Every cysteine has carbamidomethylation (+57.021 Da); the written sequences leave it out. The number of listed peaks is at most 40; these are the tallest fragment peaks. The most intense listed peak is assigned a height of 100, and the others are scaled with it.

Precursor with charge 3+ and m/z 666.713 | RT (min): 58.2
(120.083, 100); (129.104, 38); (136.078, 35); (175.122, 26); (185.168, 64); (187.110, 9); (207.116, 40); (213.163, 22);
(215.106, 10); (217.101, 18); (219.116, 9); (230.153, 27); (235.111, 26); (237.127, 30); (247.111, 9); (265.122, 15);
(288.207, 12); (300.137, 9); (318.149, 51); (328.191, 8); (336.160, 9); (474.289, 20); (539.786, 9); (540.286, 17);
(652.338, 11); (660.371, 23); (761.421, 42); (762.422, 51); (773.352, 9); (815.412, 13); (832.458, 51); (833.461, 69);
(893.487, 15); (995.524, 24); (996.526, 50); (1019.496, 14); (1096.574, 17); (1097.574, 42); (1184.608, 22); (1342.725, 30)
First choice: IVDVTKPILGFYYDNLK
Confidence: 0.90
Modifications: none; Molecular formula: C96H148N20O26; Calculated mass: 1997.0874 Da; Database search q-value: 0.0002; Precursor neutral mass: 1997.117 Da
Assigned peaks:
652.338	y(5)
815.412	y(6) +Y
1019.496	y(8) +GF
1342.725	y(11) +PIL
893.487	y(15)++
213.163	b(2) +IV
328.191	b(3) +D
129.104	y(1)-H2O
185.168	a(2)
120.083	immonium F
136.078	immonium Y
Probably co-isolated: FSTYATWWIR [z=2] - y(1) 175.122, b(2) 235.111, y(2) 288.207, b(3) 336.160, y(3) 474.289, y(4) 660.371, y(5) 761.421, y(6) 832.458, y(7) 995.524, y(8) 1096.574

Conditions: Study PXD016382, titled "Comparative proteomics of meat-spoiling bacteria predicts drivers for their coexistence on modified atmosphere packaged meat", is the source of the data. Experimental condition: material: bacterial cells; medium: meat simulation medium; time: exponential growth phase. enzyme=trypsin. Instrument = Q Exactive HF-X; fragmentation = HCD.